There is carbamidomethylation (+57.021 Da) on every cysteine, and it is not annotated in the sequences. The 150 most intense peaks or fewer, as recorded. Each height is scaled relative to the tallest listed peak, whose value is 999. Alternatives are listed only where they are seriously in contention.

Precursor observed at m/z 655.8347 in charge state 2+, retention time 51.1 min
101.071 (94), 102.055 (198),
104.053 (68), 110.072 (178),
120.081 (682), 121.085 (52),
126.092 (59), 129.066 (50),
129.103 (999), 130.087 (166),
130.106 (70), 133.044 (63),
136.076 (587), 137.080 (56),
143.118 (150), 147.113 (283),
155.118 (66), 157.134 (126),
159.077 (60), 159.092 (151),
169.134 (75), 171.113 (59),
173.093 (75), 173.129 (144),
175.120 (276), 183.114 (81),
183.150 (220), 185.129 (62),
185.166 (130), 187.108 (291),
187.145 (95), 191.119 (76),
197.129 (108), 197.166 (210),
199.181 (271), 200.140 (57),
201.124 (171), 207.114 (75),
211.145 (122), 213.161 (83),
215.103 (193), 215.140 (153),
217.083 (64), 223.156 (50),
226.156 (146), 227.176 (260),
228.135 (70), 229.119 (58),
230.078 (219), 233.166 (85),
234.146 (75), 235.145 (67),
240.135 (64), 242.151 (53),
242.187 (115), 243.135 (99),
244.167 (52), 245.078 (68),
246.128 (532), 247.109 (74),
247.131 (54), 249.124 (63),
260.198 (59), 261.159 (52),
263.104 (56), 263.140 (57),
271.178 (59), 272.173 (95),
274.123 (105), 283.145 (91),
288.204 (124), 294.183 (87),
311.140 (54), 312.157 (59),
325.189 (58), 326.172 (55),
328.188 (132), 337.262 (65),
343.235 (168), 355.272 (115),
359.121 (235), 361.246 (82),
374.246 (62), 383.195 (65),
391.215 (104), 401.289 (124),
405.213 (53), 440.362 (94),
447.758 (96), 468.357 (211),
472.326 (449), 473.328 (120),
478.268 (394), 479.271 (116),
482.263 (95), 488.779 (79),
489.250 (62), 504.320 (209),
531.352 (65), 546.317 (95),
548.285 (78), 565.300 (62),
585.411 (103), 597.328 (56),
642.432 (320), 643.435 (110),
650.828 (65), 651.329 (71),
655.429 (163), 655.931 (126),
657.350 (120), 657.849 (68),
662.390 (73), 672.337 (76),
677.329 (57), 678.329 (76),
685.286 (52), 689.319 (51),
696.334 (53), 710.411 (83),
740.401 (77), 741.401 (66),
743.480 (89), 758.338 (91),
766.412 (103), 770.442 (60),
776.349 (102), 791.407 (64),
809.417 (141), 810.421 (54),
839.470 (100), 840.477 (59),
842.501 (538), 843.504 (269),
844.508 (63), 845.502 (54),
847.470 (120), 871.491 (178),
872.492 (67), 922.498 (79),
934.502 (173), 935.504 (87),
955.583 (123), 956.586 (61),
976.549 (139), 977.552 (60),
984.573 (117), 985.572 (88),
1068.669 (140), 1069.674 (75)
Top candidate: NDEIVYVPFSK
Posterior probability: 99%
Mods: none; Elemental formula: C61H91N13O19; Calculated mass: 1309.6554 Da; Precursor mass error: -0.4 ppm; Observed mass: 1309.655 Da
Labelled peaks:
102.055  Imm-E
120.081  Imm-F
121.085  Imm-F 13C
129.103  y1-H2O
130.087  y1-NH3
130.106  y1-H2O 13C
136.076  Imm-Y
137.080  Imm-Y 13C
147.113  y1
230.078  b2
234.146  y2
359.121  b3
478.268  y4
479.271  y4 13C
740.401  y6
741.401  y6 13C
839.470  y7
840.477  y7 13C
Another precursor seems to contribute: KILLPVDAVTIK, charge 2, m/z 655.43; its peaks: b2 242.187, y2 260.198, b3 355.272, y3 361.246, b4 468.357, y5 531.352, y8 842.501, y9 955.583, y10 1068.669

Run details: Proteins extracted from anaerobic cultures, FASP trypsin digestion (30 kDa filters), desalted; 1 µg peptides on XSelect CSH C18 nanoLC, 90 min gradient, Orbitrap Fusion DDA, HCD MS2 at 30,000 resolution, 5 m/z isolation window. Conditions of this sample: organism: mouse cecal microbiota; treatment: 100% U-13C glucose labelling; medium: deoxygenated M9 medium with 0.3 g/L sodium thioglycolate; setting: anaerobic incubation. The proteins underwent trypsin digestion. Instrument = Orbitrap Fusion Lumos; fragmentation = HCD.